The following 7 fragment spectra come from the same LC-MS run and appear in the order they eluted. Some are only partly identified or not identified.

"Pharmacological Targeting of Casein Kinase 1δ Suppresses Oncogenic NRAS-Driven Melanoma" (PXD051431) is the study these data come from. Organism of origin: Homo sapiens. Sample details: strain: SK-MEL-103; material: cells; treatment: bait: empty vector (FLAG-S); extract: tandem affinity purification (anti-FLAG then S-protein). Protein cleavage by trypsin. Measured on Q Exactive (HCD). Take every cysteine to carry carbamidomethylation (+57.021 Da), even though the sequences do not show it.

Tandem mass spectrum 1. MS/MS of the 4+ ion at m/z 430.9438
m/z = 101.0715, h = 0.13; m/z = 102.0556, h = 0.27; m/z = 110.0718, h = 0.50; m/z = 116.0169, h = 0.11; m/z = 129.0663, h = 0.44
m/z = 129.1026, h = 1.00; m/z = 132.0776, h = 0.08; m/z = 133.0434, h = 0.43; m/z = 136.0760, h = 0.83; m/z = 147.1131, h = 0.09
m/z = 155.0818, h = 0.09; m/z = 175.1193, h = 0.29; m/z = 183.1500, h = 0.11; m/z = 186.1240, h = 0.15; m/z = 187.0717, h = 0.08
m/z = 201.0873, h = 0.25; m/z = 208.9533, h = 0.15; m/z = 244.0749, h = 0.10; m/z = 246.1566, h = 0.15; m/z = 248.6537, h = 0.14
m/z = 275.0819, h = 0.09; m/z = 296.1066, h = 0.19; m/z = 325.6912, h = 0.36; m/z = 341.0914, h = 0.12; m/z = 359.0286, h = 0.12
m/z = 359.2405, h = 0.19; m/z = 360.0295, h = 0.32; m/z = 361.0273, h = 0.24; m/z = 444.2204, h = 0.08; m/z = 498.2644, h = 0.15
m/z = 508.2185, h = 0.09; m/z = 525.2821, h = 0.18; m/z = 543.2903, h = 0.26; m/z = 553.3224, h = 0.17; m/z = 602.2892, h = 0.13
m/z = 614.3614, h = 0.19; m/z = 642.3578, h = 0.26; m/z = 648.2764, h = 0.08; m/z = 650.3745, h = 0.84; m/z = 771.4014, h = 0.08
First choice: QCCYNCGKPGHLAR
Conf.: confident
Molecular formula: C69H109N25O21S3; Mass error: +4.0 ppm; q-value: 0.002; Specificity: one end was not made by the enzyme
Peak assignments:
m/z = 101.0715, h = 0.13, id = a_1; m/z = 102.0556, h = 0.27, id = none; m/z = 110.0718, h = 0.50, id = H immonium; m/z = 116.0169, h = 0.11, id = none; m/z = 129.0663, h = 0.44, id = none
m/z = 129.1026, h = 1.00, id = none; m/z = 132.0776, h = 0.08, id = none; m/z = 133.0434, h = 0.43, id = C(cam) immonium; m/z = 136.0760, h = 0.83, id = Y immonium; m/z = 147.1131, h = 0.09, id = none
m/z = 155.0818, h = 0.09, id = none; m/z = 175.1193, h = 0.29, id = y_1; m/z = 183.1500, h = 0.11, id = none; m/z = 186.1240, h = 0.15, id = none; m/z = 187.0717, h = 0.08, id = none
m/z = 201.0873, h = 0.25, id = none; m/z = 208.9533, h = 0.15, id = none; m/z = 244.0749, h = 0.10, id = none; m/z = 246.1566, h = 0.15, id = y_2; m/z = 248.6537, h = 0.14, id = y_4^2+
m/z = 275.0819, h = 0.09, id = none; m/z = 296.1066, h = 0.19, id = none; m/z = 325.6912, h = 0.36, id = y_6^2+; m/z = 341.0914, h = 0.12, id = none; m/z = 359.0286, h = 0.12, id = none
m/z = 359.2405, h = 0.19, id = y_3; m/z = 360.0295, h = 0.32, id = none; m/z = 361.0273, h = 0.24, id = none; m/z = 444.2204, h = 0.08, id = none; m/z = 498.2644, h = 0.15, id = y_9^2+
m/z = 508.2185, h = 0.09, id = none; m/z = 525.2821, h = 0.18, id = none; m/z = 543.2903, h = 0.26, id = none; m/z = 553.3224, h = 0.17, id = y_5; m/z = 602.2892, h = 0.13, id = none
m/z = 614.3614, h = 0.19, id = none; m/z = 642.3578, h = 0.26, id = none; m/z = 648.2764, h = 0.08, id = none; m/z = 650.3745, h = 0.84, id = y_6; m/z = 771.4014, h = 0.08, id = none

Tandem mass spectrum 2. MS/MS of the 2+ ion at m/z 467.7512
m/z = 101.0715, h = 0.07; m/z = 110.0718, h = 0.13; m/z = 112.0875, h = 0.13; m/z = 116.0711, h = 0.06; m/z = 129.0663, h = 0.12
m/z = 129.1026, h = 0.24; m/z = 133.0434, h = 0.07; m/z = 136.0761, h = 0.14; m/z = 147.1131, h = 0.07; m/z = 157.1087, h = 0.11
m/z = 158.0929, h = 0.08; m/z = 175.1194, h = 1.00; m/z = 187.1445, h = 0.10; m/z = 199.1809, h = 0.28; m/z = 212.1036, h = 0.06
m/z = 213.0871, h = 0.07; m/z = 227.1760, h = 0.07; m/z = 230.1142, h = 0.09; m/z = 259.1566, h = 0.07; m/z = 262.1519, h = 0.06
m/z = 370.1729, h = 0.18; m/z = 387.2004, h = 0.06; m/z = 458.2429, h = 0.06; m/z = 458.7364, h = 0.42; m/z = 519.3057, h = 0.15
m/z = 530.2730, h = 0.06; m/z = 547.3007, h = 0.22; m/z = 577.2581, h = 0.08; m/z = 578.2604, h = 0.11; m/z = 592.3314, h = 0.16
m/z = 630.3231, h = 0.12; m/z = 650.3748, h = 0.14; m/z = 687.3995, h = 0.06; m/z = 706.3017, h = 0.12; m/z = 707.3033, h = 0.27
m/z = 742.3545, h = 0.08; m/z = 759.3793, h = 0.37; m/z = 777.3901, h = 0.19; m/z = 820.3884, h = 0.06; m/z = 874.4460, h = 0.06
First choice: ERTRSER selected as M+1
Conf.: likely
Peak assignments:
m/z = 101.0715, h = 0.07, id = none; m/z = 110.0718, h = 0.13, id = none; m/z = 112.0875, h = 0.13, id = R-NH3 immonium; m/z = 116.0711, h = 0.06, id = none; m/z = 129.0663, h = 0.12, id = none
m/z = 129.1026, h = 0.24, id = none; m/z = 133.0434, h = 0.07, id = none; m/z = 136.0761, h = 0.14, id = none; m/z = 147.1131, h = 0.07, id = none; m/z = 157.1087, h = 0.11, id = y_1-H2O
m/z = 158.0929, h = 0.08, id = y_1-NH3; m/z = 175.1194, h = 1.00, id = y_1; m/z = 187.1445, h = 0.10, id = none; m/z = 199.1809, h = 0.28, id = none; m/z = 212.1036, h = 0.06, id = none
m/z = 213.0871, h = 0.07, id = none; m/z = 227.1760, h = 0.07, id = none; m/z = 230.1142, h = 0.09, id = none; m/z = 259.1566, h = 0.07, id = none; m/z = 262.1519, h = 0.06, id = none
m/z = 370.1729, h = 0.18, id = b_3-NH3; m/z = 387.2004, h = 0.06, id = b_3; m/z = 458.2429, h = 0.06, id = parent-H2O^2+; m/z = 458.7364, h = 0.42, id = parent-NH3^2+; m/z = 519.3057, h = 0.15, id = none
m/z = 530.2730, h = 0.06, id = y_4-NH3; m/z = 547.3007, h = 0.22, id = y_4; m/z = 577.2581, h = 0.08, id = none; m/z = 578.2604, h = 0.11, id = none; m/z = 592.3314, h = 0.16, id = none
m/z = 630.3231, h = 0.12, id = none; m/z = 650.3748, h = 0.14, id = none; m/z = 687.3995, h = 0.06, id = none; m/z = 706.3017, h = 0.12, id = none; m/z = 707.3033, h = 0.27, id = none
m/z = 742.3545, h = 0.08, id = b_6-NH3; m/z = 759.3793, h = 0.37, id = b_6; m/z = 777.3901, h = 0.19, id = none; m/z = 820.3884, h = 0.06, id = none; m/z = 874.4460, h = 0.06, id = none

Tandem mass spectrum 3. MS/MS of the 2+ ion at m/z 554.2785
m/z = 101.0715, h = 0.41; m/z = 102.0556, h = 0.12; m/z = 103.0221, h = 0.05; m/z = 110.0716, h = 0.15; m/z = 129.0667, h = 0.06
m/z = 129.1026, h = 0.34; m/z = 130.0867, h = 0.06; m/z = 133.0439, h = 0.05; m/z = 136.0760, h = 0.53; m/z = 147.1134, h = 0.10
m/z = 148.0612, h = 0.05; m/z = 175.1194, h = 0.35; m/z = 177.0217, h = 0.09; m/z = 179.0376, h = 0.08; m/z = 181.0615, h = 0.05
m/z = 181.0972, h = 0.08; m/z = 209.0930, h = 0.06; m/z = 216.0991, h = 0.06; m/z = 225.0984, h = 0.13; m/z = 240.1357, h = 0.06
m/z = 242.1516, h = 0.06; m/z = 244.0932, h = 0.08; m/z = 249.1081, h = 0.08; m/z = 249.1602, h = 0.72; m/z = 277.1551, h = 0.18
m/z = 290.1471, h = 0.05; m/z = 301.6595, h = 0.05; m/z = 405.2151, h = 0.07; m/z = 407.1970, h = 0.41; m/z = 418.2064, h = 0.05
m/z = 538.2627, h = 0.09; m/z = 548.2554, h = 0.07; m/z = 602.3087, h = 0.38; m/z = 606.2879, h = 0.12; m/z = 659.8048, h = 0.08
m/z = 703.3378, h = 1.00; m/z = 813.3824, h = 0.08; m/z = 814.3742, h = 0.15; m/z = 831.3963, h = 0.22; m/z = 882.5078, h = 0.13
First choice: YIQPSTQDR
Conf.: confident
Molecular formula: C47H74N14O17; Mass error: +6.1 ppm; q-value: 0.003; Specificity: one end was not made by the enzyme
Peak assignments:
m/z = 101.0715, h = 0.41, id = Q immonium; m/z = 102.0556, h = 0.12, id = none; m/z = 103.0221, h = 0.05, id = none; m/z = 110.0716, h = 0.15, id = none; m/z = 129.0667, h = 0.06, id = none
m/z = 129.1026, h = 0.34, id = none; m/z = 130.0867, h = 0.06, id = none; m/z = 133.0439, h = 0.05, id = none; m/z = 136.0760, h = 0.53, id = Y immonium; m/z = 147.1134, h = 0.10, id = none
m/z = 148.0612, h = 0.05, id = none; m/z = 175.1194, h = 0.35, id = y_1; m/z = 177.0217, h = 0.09, id = none; m/z = 179.0376, h = 0.08, id = none; m/z = 181.0615, h = 0.05, id = none
m/z = 181.0972, h = 0.08, id = none; m/z = 209.0930, h = 0.06, id = none; m/z = 216.0991, h = 0.06, id = int QD-CO; m/z = 225.0984, h = 0.13, id = none; m/z = 240.1357, h = 0.06, id = none
m/z = 242.1516, h = 0.06, id = int IQ; m/z = 244.0932, h = 0.08, id = int QD; m/z = 249.1081, h = 0.08, id = none; m/z = 249.1602, h = 0.72, id = a_2; m/z = 277.1551, h = 0.18, id = b_2
m/z = 290.1471, h = 0.05, id = y_2; m/z = 301.6595, h = 0.05, id = none; m/z = 405.2151, h = 0.07, id = b_3; m/z = 407.1970, h = 0.41, id = y_7-H2O^2+; m/z = 418.2064, h = 0.05, id = y_3
m/z = 538.2627, h = 0.09, id = none; m/z = 548.2554, h = 0.07, id = none; m/z = 602.3087, h = 0.38, id = none; m/z = 606.2879, h = 0.12, id = y_5; m/z = 659.8048, h = 0.08, id = none
m/z = 703.3378, h = 1.00, id = y_6; m/z = 813.3824, h = 0.08, id = y_7-H2O; m/z = 814.3742, h = 0.15, id = y_7-NH3; m/z = 831.3963, h = 0.22, id = y_7; m/z = 882.5078, h = 0.13, id = none

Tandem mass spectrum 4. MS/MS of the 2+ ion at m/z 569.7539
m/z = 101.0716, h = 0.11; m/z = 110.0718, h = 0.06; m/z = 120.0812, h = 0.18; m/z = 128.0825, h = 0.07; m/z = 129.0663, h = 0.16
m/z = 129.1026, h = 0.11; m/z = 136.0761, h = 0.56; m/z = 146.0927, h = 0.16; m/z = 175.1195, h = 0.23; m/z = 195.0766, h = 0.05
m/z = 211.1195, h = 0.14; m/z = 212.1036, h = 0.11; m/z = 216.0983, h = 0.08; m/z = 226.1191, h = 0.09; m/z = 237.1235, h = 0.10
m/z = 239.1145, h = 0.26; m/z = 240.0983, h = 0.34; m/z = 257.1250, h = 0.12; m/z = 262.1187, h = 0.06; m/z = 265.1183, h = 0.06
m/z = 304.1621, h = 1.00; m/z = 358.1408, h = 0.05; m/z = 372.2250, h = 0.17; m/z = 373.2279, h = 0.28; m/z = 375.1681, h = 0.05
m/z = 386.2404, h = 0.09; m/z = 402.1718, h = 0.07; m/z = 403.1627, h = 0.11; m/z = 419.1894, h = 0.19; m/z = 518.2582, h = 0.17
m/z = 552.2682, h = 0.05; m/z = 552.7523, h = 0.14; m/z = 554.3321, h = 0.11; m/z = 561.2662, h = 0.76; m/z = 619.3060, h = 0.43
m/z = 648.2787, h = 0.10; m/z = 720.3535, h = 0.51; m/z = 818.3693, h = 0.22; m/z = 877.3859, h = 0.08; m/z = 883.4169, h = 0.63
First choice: unknown

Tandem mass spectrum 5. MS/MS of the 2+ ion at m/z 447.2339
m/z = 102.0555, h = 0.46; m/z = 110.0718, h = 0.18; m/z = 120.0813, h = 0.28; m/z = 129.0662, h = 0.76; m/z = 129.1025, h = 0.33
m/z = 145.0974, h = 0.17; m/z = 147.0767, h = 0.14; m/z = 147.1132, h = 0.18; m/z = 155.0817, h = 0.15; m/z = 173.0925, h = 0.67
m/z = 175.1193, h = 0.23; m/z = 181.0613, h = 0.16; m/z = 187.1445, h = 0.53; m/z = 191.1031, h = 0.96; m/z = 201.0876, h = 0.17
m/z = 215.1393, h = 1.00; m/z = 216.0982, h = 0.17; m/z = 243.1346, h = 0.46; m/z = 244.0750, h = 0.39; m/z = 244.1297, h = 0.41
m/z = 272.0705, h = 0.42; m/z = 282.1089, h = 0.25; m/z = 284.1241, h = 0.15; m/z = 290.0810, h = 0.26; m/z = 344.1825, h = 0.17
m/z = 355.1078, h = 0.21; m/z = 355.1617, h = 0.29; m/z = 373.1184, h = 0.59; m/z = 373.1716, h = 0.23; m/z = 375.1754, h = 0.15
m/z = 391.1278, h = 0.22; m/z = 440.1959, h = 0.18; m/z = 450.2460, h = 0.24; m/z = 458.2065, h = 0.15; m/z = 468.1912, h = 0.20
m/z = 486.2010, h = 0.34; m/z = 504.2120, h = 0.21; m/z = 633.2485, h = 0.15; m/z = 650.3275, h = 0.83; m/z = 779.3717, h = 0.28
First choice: LEAEKM(ox)R selected as M+1
Conf.: possible
Peak assignments:
m/z = 102.0555, h = 0.46, id = E immonium; m/z = 110.0718, h = 0.18, id = none; m/z = 120.0813, h = 0.28, id = none; m/z = 129.0662, h = 0.76, id = none; m/z = 129.1025, h = 0.33, id = none
m/z = 145.0974, h = 0.17, id = none; m/z = 147.0767, h = 0.14, id = none; m/z = 147.1132, h = 0.18, id = none; m/z = 155.0817, h = 0.15, id = none; m/z = 173.0925, h = 0.67, id = none
m/z = 175.1193, h = 0.23, id = y_1; m/z = 181.0613, h = 0.16, id = none; m/z = 187.1445, h = 0.53, id = none; m/z = 191.1031, h = 0.96, id = none; m/z = 201.0876, h = 0.17, id = none
m/z = 215.1393, h = 1.00, id = a_2; m/z = 216.0982, h = 0.17, id = none; m/z = 243.1346, h = 0.46, id = b_2; m/z = 244.0750, h = 0.39, id = none; m/z = 244.1297, h = 0.41, id = none
m/z = 272.0705, h = 0.42, id = none; m/z = 282.1089, h = 0.25, id = none; m/z = 284.1241, h = 0.15, id = none; m/z = 290.0810, h = 0.26, id = none; m/z = 344.1825, h = 0.17, id = none
m/z = 355.1078, h = 0.21, id = none; m/z = 355.1617, h = 0.29, id = none; m/z = 373.1184, h = 0.59, id = none; m/z = 373.1716, h = 0.23, id = none; m/z = 375.1754, h = 0.15, id = none
m/z = 391.1278, h = 0.22, id = none; m/z = 440.1959, h = 0.18, id = none; m/z = 450.2460, h = 0.24, id = y_3; m/z = 458.2065, h = 0.15, id = none; m/z = 468.1912, h = 0.20, id = none
m/z = 486.2010, h = 0.34, id = none; m/z = 504.2120, h = 0.21, id = none; m/z = 633.2485, h = 0.15, id = none; m/z = 650.3275, h = 0.83, id = y_5; m/z = 779.3717, h = 0.28, id = y_6

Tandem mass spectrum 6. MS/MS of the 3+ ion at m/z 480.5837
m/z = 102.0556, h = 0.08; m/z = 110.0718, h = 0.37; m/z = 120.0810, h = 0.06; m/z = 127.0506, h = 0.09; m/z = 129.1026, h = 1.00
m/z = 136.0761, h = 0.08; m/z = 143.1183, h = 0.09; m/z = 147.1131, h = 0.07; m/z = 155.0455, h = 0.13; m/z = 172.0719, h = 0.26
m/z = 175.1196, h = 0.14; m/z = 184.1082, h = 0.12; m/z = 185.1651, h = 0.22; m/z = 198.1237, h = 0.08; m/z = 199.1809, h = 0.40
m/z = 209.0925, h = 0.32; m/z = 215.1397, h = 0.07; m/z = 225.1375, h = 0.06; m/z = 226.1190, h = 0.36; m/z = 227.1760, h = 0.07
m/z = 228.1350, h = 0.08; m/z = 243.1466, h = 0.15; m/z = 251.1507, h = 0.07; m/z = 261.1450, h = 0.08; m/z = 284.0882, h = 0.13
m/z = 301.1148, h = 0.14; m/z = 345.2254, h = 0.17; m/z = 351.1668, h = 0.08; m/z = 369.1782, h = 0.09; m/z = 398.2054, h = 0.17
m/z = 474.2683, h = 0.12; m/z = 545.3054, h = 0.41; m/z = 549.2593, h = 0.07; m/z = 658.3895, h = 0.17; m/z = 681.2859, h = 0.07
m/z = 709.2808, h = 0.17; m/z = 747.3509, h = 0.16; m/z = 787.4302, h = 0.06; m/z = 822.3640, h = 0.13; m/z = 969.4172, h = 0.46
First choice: LLNKFTENDSEK selected as M+2
Conf.: probable
Molecular formula: C62H100N16O23; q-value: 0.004
Peak assignments:
m/z = 102.0556, h = 0.08, id = E immonium; m/z = 110.0718, h = 0.37, id = none; m/z = 120.0810, h = 0.06, id = F immonium; m/z = 127.0506, h = 0.09, id = none; m/z = 129.1026, h = 1.00, id = y_1-H2O
m/z = 136.0761, h = 0.08, id = none; m/z = 143.1183, h = 0.09, id = none; m/z = 147.1131, h = 0.07, id = y_1; m/z = 155.0455, h = 0.13, id = none; m/z = 172.0719, h = 0.26, id = none
m/z = 175.1196, h = 0.14, id = none; m/z = 184.1082, h = 0.12, id = none; m/z = 185.1651, h = 0.22, id = none; m/z = 198.1237, h = 0.08, id = none; m/z = 199.1809, h = 0.40, id = a_2
m/z = 209.0925, h = 0.32, id = none; m/z = 215.1397, h = 0.07, id = none; m/z = 225.1375, h = 0.06, id = none; m/z = 226.1190, h = 0.36, id = none; m/z = 227.1760, h = 0.07, id = b_2
m/z = 228.1350, h = 0.08, id = none; m/z = 243.1466, h = 0.15, id = none; m/z = 251.1507, h = 0.07, id = none; m/z = 261.1450, h = 0.08, id = none; m/z = 284.0882, h = 0.13, id = none
m/z = 301.1148, h = 0.14, id = none; m/z = 345.2254, h = 0.17, id = none; m/z = 351.1668, h = 0.08, id = none; m/z = 369.1782, h = 0.09, id = none; m/z = 398.2054, h = 0.17, id = none
m/z = 474.2683, h = 0.12, id = none; m/z = 545.3054, h = 0.41, id = none; m/z = 549.2593, h = 0.07, id = y_9^2+; m/z = 658.3895, h = 0.17, id = none; m/z = 681.2859, h = 0.07, id = none
m/z = 709.2808, h = 0.17, id = none; m/z = 747.3509, h = 0.16, id = none; m/z = 787.4302, h = 0.06, id = none; m/z = 822.3640, h = 0.13, id = none; m/z = 969.4172, h = 0.46, id = y_8

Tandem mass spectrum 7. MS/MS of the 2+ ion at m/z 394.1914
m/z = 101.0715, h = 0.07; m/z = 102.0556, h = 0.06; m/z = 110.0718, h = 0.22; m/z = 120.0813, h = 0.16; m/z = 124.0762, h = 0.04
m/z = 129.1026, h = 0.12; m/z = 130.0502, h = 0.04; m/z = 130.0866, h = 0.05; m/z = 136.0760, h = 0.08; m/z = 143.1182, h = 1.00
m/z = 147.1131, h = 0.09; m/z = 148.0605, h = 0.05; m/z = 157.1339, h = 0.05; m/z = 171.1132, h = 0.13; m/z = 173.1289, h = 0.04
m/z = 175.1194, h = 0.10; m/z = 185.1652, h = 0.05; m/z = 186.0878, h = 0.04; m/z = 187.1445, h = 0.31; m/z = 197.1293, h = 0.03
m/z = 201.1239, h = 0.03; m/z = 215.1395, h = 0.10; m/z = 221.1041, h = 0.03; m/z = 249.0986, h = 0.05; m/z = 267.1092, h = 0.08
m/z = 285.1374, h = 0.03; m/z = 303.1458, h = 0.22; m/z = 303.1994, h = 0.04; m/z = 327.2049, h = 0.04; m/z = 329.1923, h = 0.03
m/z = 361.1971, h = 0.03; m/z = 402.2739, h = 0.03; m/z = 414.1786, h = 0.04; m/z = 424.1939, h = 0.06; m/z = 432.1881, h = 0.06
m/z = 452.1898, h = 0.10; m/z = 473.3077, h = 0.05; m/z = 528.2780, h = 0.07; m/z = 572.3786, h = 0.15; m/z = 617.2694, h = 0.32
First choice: GIGQEHF
Conf.: probable
Molecular formula: C35H50N10O11; Mass error: +2.8 ppm; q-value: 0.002; Specificity: one end was not made by the enzyme
Peak assignments:
m/z = 101.0715, h = 0.07, id = Q immonium; m/z = 102.0556, h = 0.06, id = E immonium; m/z = 110.0718, h = 0.22, id = H immonium; m/z = 120.0813, h = 0.16, id = F immonium; m/z = 124.0762, h = 0.04, id = none
m/z = 129.1026, h = 0.12, id = none; m/z = 130.0502, h = 0.04, id = none; m/z = 130.0866, h = 0.05, id = none; m/z = 136.0760, h = 0.08, id = none; m/z = 143.1182, h = 1.00, id = a_2
m/z = 147.1131, h = 0.09, id = none; m/z = 148.0605, h = 0.05, id = none; m/z = 157.1339, h = 0.05, id = none; m/z = 171.1132, h = 0.13, id = b_2; m/z = 173.1289, h = 0.04, id = none
m/z = 175.1194, h = 0.10, id = none; m/z = 185.1652, h = 0.05, id = none; m/z = 186.0878, h = 0.04, id = int GQ; m/z = 187.1445, h = 0.31, id = none; m/z = 197.1293, h = 0.03, id = none
m/z = 201.1239, h = 0.03, id = none; m/z = 215.1395, h = 0.10, id = none; m/z = 221.1041, h = 0.03, id = none; m/z = 249.0986, h = 0.05, id = int EH-H2O; m/z = 267.1092, h = 0.08, id = int EH
m/z = 285.1374, h = 0.03, id = none; m/z = 303.1458, h = 0.22, id = y_2; m/z = 303.1994, h = 0.04, id = none; m/z = 327.2049, h = 0.04, id = none; m/z = 329.1923, h = 0.03, id = none
m/z = 361.1971, h = 0.03, id = none; m/z = 402.2739, h = 0.03, id = none; m/z = 414.1786, h = 0.04, id = y_3-H2O; m/z = 424.1939, h = 0.06, id = none; m/z = 432.1881, h = 0.06, id = y_3
m/z = 452.1898, h = 0.10, id = int GQEH; m/z = 473.3077, h = 0.05, id = none; m/z = 528.2780, h = 0.07, id = none; m/z = 572.3786, h = 0.15, id = none; m/z = 617.2694, h = 0.32, id = y_5